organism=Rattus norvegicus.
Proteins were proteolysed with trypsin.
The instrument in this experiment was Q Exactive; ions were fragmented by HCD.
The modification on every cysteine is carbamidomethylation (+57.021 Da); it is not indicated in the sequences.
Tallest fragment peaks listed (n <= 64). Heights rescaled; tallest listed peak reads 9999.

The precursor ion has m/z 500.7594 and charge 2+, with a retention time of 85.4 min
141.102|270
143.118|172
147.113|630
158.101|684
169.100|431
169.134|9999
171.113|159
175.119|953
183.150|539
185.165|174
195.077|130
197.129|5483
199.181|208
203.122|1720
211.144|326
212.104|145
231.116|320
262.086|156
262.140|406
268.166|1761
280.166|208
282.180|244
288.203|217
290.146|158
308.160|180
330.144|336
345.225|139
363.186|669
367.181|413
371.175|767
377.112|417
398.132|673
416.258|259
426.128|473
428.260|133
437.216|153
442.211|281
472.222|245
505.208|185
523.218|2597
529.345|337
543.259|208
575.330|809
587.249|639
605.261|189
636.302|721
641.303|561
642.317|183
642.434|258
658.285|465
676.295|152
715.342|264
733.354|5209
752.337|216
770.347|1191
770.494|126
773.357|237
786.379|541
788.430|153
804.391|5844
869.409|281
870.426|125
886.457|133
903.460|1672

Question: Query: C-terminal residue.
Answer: Lysine, i.e. K.

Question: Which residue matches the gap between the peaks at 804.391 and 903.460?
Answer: The gap is 99.069, which matches valine (V), residue mass 99.068.

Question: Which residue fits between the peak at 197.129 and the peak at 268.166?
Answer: The residue mass of alanine (A) is 71.037, which matches the gap of 71.037.

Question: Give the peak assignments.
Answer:
* 143.118 = int(VA-CO)
* 147.113 = y(1)
* 169.134 = a(2)
* 171.113 = int(VA)
* 183.150 = int(PI-CO)
* 197.129 = b(2)
* 211.144 = int(PI)
* 262.086 = int(CT)
* 262.140 = y(2)
* 268.166 = b(3)
* 282.180 = int(API)
* 363.186 = y(3)
* 367.181 = y(6)++
* 371.175 = int(PIC)
* 377.112 = int(CTD)
* 442.211 = int(APIC)
* 472.222 = int(PICT)
* 505.208 = y(4)-H2O
* 523.218 = y(4)
* 587.249 = int(PICTD)
* 636.302 = y(5)
* 715.342 = y(6)-H2O
* 733.354 = y(6)
* 786.379 = y(7)-H2O
* 804.391 = y(7)
* 903.460 = y(8)

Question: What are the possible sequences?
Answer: PVAPICTDK 0.99

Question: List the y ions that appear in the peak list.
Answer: y1, y2, y3, y4, y5, y6, y7 and y8.

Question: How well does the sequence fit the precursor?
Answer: The computed m/z is 500.7602; the error is therefore -1.7 ppm.

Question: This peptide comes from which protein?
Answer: Putative protein-lysine deacylase ABHD14B (Abhd14b, Q6DGG1), residues 133 to 141; it is shared, with other genes numbering 1.

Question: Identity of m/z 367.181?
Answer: The signal at m/z 367.181 is annotated y(6)++: the last 6 residues (PICTDK), charge 2+.